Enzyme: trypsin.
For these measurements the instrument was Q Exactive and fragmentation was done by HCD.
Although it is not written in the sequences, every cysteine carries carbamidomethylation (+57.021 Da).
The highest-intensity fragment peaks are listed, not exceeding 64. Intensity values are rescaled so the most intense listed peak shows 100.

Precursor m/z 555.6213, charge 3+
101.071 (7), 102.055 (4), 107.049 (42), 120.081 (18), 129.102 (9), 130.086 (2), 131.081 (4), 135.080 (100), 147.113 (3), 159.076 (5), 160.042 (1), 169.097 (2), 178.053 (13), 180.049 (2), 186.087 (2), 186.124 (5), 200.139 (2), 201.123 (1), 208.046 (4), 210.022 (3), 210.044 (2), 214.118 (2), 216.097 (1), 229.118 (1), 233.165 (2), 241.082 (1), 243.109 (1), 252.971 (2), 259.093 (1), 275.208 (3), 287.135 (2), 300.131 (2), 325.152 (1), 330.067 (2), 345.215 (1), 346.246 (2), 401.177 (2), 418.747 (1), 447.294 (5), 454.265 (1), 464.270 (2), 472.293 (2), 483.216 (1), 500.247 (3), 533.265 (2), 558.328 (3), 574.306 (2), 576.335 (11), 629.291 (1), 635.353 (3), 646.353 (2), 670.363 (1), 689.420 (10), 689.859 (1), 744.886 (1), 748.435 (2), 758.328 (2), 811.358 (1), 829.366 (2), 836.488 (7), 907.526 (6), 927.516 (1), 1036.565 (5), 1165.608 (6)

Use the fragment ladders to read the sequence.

The precursor is at m/z 555.6213, its charge is 3+, and its neutral mass is 1663.842 Da.

Starting from water plus a proton (19.018), the y series reads from the C-terminus:
y1 147.113: +128.095 = K
y2 275.208: +128.095 = K
y3 346.246: +71.038 = A
y4 447.294: +101.048 = T
y5 576.335: +129.041 = E
y6 689.420: +113.085 = L/I
y7 836.488: +147.068 = F
y8 907.526: +71.038 = A
y9 1036.565: +129.039 = E
y10 1165.608: +129.043 = E
End of the y ladder to MH+: 499.24 = a gap, left open

b ions in order from the N-terminus, measured from a proton (1.007):
b2 159.076: +158.069 = a gap, perhaps A + S, or G + T
b3 287.135: +128.059 = Q
b4 401.177: +114.042 = N
b5 500.247: +99.070 = V
b6 629.291: +129.044 = E
b7 758.328: +129.037 = E
b8 829.366: +71.038 = A

Result: [158.069 Da]QNVEEAFLETAKK, incomplete where a mass is shown. I and L are not distinguished.

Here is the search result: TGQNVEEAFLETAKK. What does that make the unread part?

- TG: calculated 158.069, observed 158.069
The peptide's calculated mass is 1663.842 Da.

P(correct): 0.99
Peaks accounted for: {"147.113": "y1", "275.208": "y2", "346.246": "y3", "447.294": "y4", "576.335": "y5", "689.420": "y6", "345.215": "y6++", "836.488": "y7", "418.747": "y7++", "907.526": "y8", "454.265": "y8++", "1036.565": "y9", "1165.608": "y10", "689.859": "y12++", "159.076": "b2", "287.135": "b3", "401.177": "b4", "500.247": "b5", "629.291": "b6", "758.328": "b7", "829.366": "b8", "129.102": "y1-H2O", "130.086": "y1-NH3", "558.328": "y5-H2O", "574.306": "y10-H2O++", "744.886": "y13-H2O++", "483.216": "b5-NH3", "811.358": "b8-H2O", "131.081": "a2", "300.131": "int(GQN)", "101.071": "Q immonium", "102.055": "E immonium", "120.081": "F immonium"}